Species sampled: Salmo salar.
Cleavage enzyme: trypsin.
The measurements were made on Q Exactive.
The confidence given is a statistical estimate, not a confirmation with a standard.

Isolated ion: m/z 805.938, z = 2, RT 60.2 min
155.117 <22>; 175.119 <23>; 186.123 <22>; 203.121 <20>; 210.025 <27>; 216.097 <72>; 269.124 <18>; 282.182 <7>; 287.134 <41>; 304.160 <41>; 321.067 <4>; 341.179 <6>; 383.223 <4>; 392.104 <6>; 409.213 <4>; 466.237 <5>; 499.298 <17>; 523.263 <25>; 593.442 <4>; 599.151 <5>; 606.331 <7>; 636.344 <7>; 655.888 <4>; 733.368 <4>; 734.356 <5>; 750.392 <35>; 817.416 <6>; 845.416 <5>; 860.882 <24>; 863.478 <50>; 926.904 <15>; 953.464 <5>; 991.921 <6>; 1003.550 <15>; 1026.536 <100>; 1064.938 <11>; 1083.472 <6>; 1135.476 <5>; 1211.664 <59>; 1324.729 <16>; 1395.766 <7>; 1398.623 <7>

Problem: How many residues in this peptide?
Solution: Number of residues: 13.

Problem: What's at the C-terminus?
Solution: Arginine (R)

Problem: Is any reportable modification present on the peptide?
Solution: Yes, report carbamidomethylation on K5.

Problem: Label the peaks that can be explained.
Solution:
1026.536 y8
216.097 b2
1211.664 y9
863.478 y7
287.134 b3
750.392 y6
523.263 y4
175.119 y1
269.124 b3-H2O
1324.729 y10
636.344 y5
1395.766 y11
606.331 y9 2+
466.237 y3
733.368 y6-NH3

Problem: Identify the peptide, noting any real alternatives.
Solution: NTAIK[Carbamidomethyl]YINIGYQR 0.90